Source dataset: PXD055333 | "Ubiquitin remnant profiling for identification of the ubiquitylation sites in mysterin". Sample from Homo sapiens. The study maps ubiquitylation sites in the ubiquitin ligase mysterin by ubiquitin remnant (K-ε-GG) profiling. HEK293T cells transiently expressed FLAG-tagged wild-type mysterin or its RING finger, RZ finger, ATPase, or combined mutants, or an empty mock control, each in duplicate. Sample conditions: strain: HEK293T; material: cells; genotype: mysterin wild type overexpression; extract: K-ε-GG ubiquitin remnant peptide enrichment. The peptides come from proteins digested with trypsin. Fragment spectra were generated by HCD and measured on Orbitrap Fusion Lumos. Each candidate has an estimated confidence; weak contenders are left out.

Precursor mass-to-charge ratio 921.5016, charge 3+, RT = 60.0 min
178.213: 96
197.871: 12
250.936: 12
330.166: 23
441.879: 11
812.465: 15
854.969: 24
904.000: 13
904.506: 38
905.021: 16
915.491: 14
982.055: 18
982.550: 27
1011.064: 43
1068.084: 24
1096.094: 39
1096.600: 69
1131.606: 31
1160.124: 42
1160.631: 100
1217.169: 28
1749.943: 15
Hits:
- ISELGAGNGGVVTK[+114.0429]VQHRPSGLIMAR selected as M+1	weak, 55%
- something unlisted	weak, 45%
Peaks accounted for: 1160.631 (y22^2 M+1), 1096.600 (y20^2 M+1), 1160.124 (y22^2), 1096.094 (y20^2), 904.506 (y15^2 M+1), 1131.606 (y21^2), 982.550 (y9-18), 330.166 (b3), 982.055 (y17^2), 915.491 (parent-17^3), 904.000 (y15^2)